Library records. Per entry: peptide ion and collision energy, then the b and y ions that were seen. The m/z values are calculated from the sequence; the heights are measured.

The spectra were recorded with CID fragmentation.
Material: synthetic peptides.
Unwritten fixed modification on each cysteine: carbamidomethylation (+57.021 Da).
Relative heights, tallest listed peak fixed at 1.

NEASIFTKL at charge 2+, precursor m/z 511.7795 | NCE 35
pic 779.466 intensité 1.00 <y7>
pic 446.232 intensité 0.71 <b8 2+>
pic 708.429 intensité 0.46 <y6>
pic 244.093 intensité 0.44 <b2>
pic 891.457 intensité 0.25 <b8>
pic 315.130 intensité 0.24 <b3>
pic 260.197 intensité 0.20 <y2>
pic 763.362 intensité 0.19 <b7>
pic 621.397 intensité 0.17 <y5>
pic 361.245 intensité 0.12 <y3>
pic 402.162 intensité 0.11 <b4>
pic 662.314 intensité 0.08 <b6>
pic 454.758 intensité 0.07 <y8 2+>
pic 390.237 intensité 0.03 <y7 2+>
pic 354.718 intensité 0.02 <y6 2+>
pic 908.509 intensité 0.01 <y8>

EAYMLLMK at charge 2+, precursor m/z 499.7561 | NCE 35
pic 391.237 intensité 1.00 <y3>
pic 504.321 intensité 0.45 <y4>
pic 278.153 intensité 0.40 <y2>
pic 399.716 intensité 0.28 <y6 2+>
pic 635.362 intensité 0.24 <y5>
pic 798.425 intensité 0.12 <y6>
pic 147.113 intensité 0.06 <y1>
pic 318.185 intensité 0.04 <y5 2+>
pic 852.399 intensité 0.03 <b7>
pic 201.087 intensité 0.02 <b2>
pic 435.235 intensité 0.02 <y7 2+>
pic 721.359 intensité 0.02 <b6>
pic 364.150 intensité 0.01 <b3>

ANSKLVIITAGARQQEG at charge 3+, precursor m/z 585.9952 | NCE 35
pic 776.452 intensité 1.00 <b15 2+>
pic 745.359 intensité 0.48 <y7>
pic 712.423 intensité 0.35 <b14 2+>
pic 648.393 intensité 0.33 <b13 2+>
pic 506.314 intensité 0.24 <b10 2+>
pic 534.824 intensité 0.22 <b11 2+>
pic 470.795 intensité 0.19 <b9 2+>
pic 461.199 intensité 0.16 <y4>
pic 570.343 intensité 0.16 <b12 2+>
pic 459.225 intensité 0.11 <y9 2+>
pic 839.535 intensité 0.11 <b8>
pic 688.337 intensité 0.10 <y6>
pic 726.451 intensité 0.10 <b7>
pic 408.702 intensité 0.08 <y8 2+>
pic 420.271 intensité 0.08 <b8 2+>
pic 617.300 intensité 0.08 <y5>
pic 816.396 intensité 0.06 <y8>
pic 205.082 intensité 0.05 <y2>
pic 373.183 intensité 0.05 <y7 2+>
pic 613.367 intensité 0.05 <b6>
pic 840.973 intensité 0.05 <b16 2+>
pic 917.444 intensité 0.05 <y9>
pic 940.583 intensité 0.05 <b9>
pic 333.140 intensité 0.03 <y3>
pic 514.298 intensité 0.03 <b5>
pic 515.767 intensité 0.03 <y10 2+>
pic 572.309 intensité 0.03 <y11 2+>
pic 1011.620 intensité 0.03 <b10>
pic 785.949 intensité 0.02 <y15 2+>

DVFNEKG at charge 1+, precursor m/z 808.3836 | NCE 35
pic 605.257 intensité 1.00 <b5>
pic 693.357 intensité 0.45 <y6>
pic 594.288 intensité 0.33 <y5>
pic 447.220 intensité 0.14 <y4>
pic 476.214 intensité 0.11 <b4>
pic 362.171 intensité 0.06 <b3>
pic 333.177 intensité 0.05 <y3>
pic 733.352 intensité 0.05 <b6>